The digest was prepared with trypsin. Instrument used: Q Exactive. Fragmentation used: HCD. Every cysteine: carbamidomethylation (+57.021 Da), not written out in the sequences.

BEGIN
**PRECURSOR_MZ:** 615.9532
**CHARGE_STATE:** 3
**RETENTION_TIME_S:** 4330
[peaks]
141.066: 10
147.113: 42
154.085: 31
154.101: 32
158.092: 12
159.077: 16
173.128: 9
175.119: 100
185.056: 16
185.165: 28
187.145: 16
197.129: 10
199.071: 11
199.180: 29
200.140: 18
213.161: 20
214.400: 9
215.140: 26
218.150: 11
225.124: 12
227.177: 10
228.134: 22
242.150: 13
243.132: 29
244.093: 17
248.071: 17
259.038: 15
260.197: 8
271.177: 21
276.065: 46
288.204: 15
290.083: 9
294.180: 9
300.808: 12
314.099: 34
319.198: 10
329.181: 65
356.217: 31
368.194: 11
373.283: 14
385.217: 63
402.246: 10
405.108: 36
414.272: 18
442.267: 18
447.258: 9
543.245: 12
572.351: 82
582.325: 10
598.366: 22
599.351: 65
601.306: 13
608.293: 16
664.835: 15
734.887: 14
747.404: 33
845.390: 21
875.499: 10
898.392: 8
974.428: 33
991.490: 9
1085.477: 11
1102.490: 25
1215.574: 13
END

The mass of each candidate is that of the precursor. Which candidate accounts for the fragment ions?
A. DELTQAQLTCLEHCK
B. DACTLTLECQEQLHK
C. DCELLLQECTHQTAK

Best fit: C

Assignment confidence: 0.99
Annotated peaks:
- 147.113: y1
- 218.150: y2
- 319.198: y3
- 447.258: y4
- 845.390: y7
- 974.428: y8
- 1102.490: y9
- 1215.574: y10
- 608.293: y10^2
- 664.835: y11^2
- 276.065: b2
- 405.108: b3
- 200.140: y2-H2O
- 1085.477: y9-NH3
- 543.245: y9-NH3^2
- 248.071: a2
- 356.217: internal ELL